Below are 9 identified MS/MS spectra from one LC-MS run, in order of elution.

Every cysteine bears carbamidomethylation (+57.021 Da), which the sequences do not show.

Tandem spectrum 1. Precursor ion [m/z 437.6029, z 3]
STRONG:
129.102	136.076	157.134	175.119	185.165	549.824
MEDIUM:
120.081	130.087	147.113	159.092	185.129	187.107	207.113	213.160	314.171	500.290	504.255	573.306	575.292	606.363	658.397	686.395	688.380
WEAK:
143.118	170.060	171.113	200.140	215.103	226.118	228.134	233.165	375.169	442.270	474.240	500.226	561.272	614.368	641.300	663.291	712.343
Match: VLVANRGEIAIR
Posterior probability: 85%
Assignments: 185.17: a(2); 549.82: y(10)^2; 175.12: y(1); 213.16: b(2); 500.29: y(9)^2; 606.36: y(11)^2; 314.17: internal EIA

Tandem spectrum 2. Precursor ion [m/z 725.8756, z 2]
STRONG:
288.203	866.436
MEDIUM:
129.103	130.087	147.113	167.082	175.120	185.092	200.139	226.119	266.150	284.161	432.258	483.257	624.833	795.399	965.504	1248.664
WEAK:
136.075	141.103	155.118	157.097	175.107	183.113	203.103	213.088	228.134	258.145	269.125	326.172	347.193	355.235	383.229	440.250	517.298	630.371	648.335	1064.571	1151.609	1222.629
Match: TTPSVVAFTDKER
Posterior probability: 90%
Assignments: 866.44: y(7); 965.50: y(8); 624.83: y(11)^2; 284.16: internal PSV; 795.40: y(6); 266.15: internal PSV-H2O; 185.09: b(2)-H2O; 175.12: y(1); 1248.66: y(11); 483.26: y(8)^2; 432.26: y(3); 1064.57: y(9); 1151.61: y(10); 203.10: b(2); 383.23: internal PSVV; 175.11: a(2); 648.34: y(5); 258.15: internal KE

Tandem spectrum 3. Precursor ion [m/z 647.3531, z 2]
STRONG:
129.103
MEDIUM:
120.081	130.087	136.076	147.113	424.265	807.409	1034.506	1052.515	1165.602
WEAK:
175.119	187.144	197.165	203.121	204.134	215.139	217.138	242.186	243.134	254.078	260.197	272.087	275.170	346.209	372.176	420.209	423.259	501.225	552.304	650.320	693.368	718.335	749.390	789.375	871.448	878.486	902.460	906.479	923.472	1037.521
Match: KLEEELEYLK
Posterior probability: 99%
Assignments: 129.10: y(1)-H2O; 147.11: y(1); 136.08: imm(Y); 1052.52: y(8); 130.09: y(1)-NH3; 1034.51: b(8); 1165.60: y(9); 260.20: y(2); 871.45: b(7); 242.19: b(2); 423.26: y(3); 372.18: internal LEE; 923.47: y(7); 552.30: y(4)

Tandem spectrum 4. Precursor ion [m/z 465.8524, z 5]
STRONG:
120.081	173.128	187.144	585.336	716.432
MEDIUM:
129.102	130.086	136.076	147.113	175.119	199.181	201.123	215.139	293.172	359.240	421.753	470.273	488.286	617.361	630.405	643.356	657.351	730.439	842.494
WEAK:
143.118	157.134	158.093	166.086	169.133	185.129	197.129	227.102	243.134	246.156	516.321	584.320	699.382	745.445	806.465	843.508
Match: KKVDAIHPGYGFLAENPELAR
Posterior probability: 90%
Assignments: 120.08: imm(F); 585.34: y(5); 175.12: y(1); 129.10: b(2)^2; 359.24: y(3); 136.08: imm(Y); 488.29: y(4); 657.35: b(12)^2; 293.17: y(5)^2; 470.27: y(4)-H2O; 246.16: y(2); 158.09: y(1)-NH3; 699.38: y(6)

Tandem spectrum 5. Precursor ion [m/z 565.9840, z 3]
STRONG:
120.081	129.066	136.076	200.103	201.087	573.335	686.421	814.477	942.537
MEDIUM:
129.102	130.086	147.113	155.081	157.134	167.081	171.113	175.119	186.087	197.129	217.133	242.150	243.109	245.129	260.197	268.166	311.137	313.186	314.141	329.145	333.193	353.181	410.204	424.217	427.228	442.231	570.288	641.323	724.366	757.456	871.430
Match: GAAEIQAIGAGALNQAIK
Posterior probability: 99%
Assignments: 942.54: y(10); 573.34: y(5); 814.48: y(8); 686.42: y(6); 200.10: b(3); 129.07: b(2); 201.09: internal AE; 242.15: internal IQ; 130.09: y(1)-NH3; 147.11: y(1); 129.10: y(1)-H2O; 313.19: internal IQA; 311.14: b(4)-H2O; 329.15: b(4); 424.22: b(5)-H2O; 641.32: b(7); 243.11: internal NQ; 427.23: internal ALNQ; 570.29: b(6); 186.09: internal GAG; 442.23: b(5); 260.20: y(2); 757.46: y(7); 171.11: internal IG

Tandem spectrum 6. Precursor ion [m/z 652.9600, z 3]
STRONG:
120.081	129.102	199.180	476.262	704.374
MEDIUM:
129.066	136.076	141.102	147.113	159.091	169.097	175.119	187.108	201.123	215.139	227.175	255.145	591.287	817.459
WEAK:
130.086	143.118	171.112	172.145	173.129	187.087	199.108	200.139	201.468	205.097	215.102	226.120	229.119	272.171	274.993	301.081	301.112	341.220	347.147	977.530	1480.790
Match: LSEDDCESGFLLDGFPR
Posterior probability: 90%
Assignments: 120.08: imm(F); 199.18: internal LL-CO; 476.26: y(4); 704.37: y(6); 227.18: internal LL; 591.29: y(5); 255.15: y(2)-NH3; 817.46: y(7); 201.12: b(2); 175.12: y(1); 272.17: y(2); 229.12: internal LD; 205.10: internal GF; 173.13: a(2)

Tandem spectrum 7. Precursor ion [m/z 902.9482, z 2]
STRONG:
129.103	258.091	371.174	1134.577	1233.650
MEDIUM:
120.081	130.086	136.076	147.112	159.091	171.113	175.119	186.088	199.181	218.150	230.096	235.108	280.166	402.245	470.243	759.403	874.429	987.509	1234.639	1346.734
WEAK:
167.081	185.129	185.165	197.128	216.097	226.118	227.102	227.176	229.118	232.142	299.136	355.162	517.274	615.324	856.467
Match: NSPCIVFIDEIDAVGR
Posterior probability: 99%
Assignments: 1134.58: y(10); 1233.65: y(11); 371.17: internal PCI; 258.09: internal PC; 120.08: imm(F); 987.51: y(9); 402.25: y(4); 874.43: y(8); 230.10: internal PC-CO; 175.12: y(1); 759.40: y(7); 1346.73: y(12); 470.24: internal PCIV; 171.11: internal AV; 517.27: y(5); 232.14: y(2); 299.14: b(3); 229.12: internal ID

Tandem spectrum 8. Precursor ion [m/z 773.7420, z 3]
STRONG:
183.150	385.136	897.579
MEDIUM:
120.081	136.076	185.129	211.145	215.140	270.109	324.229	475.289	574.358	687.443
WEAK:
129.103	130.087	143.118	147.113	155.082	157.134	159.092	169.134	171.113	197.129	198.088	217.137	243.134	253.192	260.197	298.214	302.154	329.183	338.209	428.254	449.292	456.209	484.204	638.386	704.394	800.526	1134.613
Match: ELLSEYGFPGDDVPIIVGSALK
Posterior probability: 90%
Assignments: 897.58: y(9); 385.14: internal PGDD; 183.15: internal PI-CO; 211.15: internal PI; 687.44: y(7); 185.13: internal AL; 120.08: imm(F); 574.36: y(6); 475.29: y(5); 270.11: internal PGD; 136.08: imm(Y); 215.14: a(2); 324.23: internal PII; 129.10: y(1)-H2O; 484.20: internal PGDDV; 157.13: internal AL-CO; 243.13: b(2); 147.11: y(1); 449.29: y(9)^2; 800.53: y(8); 130.09: y(1)-NH3; 169.13: internal VP-CO; 155.08: internal PG; 329.18: internal GSAL; 197.13: internal VP; 260.20: y(2); 338.21: b(3)-H2O

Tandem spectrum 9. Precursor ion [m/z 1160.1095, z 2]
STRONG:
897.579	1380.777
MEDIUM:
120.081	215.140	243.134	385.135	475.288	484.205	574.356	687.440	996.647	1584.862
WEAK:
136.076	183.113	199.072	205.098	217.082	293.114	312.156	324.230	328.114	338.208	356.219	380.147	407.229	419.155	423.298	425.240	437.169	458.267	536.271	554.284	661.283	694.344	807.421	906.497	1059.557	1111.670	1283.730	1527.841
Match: ELLSEYGFPGDDVPIIVGSALK
Posterior probability: 99%
Assignments: 1380.78: y(14); 897.58: y(9); 243.13: b(2); 484.21: internal PGDDV; 475.29: y(5); 574.36: y(6); 215.14: a(2); 687.44: y(7); 385.14: internal PGDD; 120.08: imm(F); 1584.86: y(16); 996.65: y(10); 136.08: imm(Y); 1111.67: y(11); 425.24: b(4)-H2O; 217.08: internal SE; 199.07: internal SE-H2O; 324.23: internal PII; 293.11: internal EY; 338.21: b(3)-H2O; 554.28: b(5)-H2O; 380.15: internal SEY; 1283.73: y(13); 423.30: internal VPII; 312.16: internal DVP; 356.22: b(3); 1527.84: y(15); 437.17: internal SEYG; 205.10: internal GF

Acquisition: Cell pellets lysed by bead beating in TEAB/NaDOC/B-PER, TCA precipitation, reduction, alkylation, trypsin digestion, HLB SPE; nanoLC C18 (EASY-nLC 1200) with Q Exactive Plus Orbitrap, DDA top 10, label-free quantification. The peptides result from digestion with trypsin. Peptide fragmentation: HCD.